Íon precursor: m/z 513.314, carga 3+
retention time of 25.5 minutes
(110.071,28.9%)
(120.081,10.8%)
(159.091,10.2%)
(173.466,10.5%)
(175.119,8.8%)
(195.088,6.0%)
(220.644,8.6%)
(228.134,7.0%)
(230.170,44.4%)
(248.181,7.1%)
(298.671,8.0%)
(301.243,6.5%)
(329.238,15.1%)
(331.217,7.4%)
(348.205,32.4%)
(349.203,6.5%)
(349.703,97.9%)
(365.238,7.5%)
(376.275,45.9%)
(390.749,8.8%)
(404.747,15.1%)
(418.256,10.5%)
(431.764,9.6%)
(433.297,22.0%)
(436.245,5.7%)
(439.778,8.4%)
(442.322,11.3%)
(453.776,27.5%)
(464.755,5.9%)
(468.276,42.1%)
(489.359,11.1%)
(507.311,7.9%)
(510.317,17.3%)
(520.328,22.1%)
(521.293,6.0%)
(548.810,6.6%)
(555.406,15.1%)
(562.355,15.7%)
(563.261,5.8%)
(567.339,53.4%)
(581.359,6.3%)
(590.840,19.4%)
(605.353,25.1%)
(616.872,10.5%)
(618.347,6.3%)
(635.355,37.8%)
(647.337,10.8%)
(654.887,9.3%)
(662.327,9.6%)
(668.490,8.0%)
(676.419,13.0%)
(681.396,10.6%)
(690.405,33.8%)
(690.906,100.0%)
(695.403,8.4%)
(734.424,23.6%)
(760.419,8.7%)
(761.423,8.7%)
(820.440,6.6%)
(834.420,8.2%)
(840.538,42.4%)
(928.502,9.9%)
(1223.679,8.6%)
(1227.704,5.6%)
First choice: [+229.1629]-VIILGDSGVGK[+229.1629] and a sodium ion in place of a proton (+21.982 Da), position not fixed by the fragments
Posterior probability: 90%
From protein: Rab small monomeric GTPase-like protein (CTHT_0065990, G0SGE1) | Precursor neutral mass: 1536.920 Da
Interpreted peaks:
376.28 y1
230.17 intact tag
605.35 y10++
433.30 y2
329.24 b1
555.41 b3
676.42 y5
442.32 b2
668.49 b4
507.31 p-H2O+++
548.81 y9++
301.24 a1

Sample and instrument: Sample source (organism): Thermochaetoides thermophila. The digest was prepared with trypsin. Acquisition details: instrument Q Exactive Plus, fragmentation HCD.